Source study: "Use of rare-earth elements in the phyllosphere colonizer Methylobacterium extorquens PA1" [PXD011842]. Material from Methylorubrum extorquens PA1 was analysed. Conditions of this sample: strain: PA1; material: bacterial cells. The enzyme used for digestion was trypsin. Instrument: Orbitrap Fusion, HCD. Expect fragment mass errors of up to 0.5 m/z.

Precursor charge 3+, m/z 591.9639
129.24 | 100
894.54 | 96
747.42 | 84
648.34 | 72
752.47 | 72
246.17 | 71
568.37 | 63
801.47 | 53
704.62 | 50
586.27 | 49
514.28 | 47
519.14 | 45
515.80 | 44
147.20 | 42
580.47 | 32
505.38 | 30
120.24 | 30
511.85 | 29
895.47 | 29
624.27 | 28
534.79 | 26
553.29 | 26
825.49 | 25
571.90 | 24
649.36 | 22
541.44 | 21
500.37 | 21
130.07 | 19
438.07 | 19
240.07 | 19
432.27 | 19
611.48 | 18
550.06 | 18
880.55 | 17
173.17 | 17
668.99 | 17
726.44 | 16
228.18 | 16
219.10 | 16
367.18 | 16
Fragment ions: 147.20 (y1 +K); 246.17 (y2 +V); 432.27 (y4 +GE); 519.14 (y5 +S); 648.34 (y6 +E); 747.42 (y7 +V); 894.54 (y8 +F); 511.85 (y9 2+ +K); 611.48 (y11 2+ +AQ); 668.99 (y12 2+ +D); 704.62 (y13 2+ +A); 515.80 (y14 3+ +H); 801.47 (y15 2+ +G); 534.79 (y15 3+); 568.37 (y16 3+ +T); 173.17 (b2 +AT); 367.18 (b4 +GH); 553.29 (b6 +AD); 624.27 (b7 +A); 752.47 (b8 +Q); 880.55 (b9 +K); 514.28 (b10 2+ +F); 228.18 (y2-H2O); 505.38 (b10-H2O 2+); 586.27 (parent-H2O 3+); 120.24 (immonium F); 649.36 (y6 isotope); 895.47 (y8 isotope)
Sequence: ATGHADAQKFVESGEVK
P(correct): 0.99
PTMs: none; Elemental formula: C76H120N22O27; Matched intensity: 77%